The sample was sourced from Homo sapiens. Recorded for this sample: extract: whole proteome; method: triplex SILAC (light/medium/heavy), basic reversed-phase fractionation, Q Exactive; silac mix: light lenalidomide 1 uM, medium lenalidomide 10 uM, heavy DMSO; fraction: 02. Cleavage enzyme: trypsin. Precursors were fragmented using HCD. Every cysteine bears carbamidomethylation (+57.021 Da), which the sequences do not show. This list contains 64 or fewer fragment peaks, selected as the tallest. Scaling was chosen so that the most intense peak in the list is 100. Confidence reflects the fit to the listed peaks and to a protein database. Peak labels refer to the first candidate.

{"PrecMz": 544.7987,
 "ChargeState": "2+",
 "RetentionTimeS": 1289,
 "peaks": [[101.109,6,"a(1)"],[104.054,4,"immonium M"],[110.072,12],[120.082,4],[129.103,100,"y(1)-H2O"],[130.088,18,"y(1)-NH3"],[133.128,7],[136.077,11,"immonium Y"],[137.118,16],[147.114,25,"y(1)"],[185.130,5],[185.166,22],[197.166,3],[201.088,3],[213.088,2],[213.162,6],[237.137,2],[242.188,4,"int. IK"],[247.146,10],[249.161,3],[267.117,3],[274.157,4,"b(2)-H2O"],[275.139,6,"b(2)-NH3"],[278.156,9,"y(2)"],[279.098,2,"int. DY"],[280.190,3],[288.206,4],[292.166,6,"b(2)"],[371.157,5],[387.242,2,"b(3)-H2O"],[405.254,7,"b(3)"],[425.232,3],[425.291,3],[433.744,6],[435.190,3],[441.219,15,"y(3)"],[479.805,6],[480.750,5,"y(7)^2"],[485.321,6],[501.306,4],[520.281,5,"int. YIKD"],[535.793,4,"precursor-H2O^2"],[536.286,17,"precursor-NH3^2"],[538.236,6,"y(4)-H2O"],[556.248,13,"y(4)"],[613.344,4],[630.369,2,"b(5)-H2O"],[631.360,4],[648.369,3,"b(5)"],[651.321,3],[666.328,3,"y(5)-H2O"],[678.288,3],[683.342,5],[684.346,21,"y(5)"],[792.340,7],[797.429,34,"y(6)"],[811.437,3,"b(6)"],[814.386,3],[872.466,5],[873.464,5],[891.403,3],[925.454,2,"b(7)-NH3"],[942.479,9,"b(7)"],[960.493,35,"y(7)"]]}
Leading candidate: KYIKDYMK 0.99
Error: +8.5 ppm
Explained intensity: 68%
Observed mass: 1087.583 Da
Order not shown by the fragments: none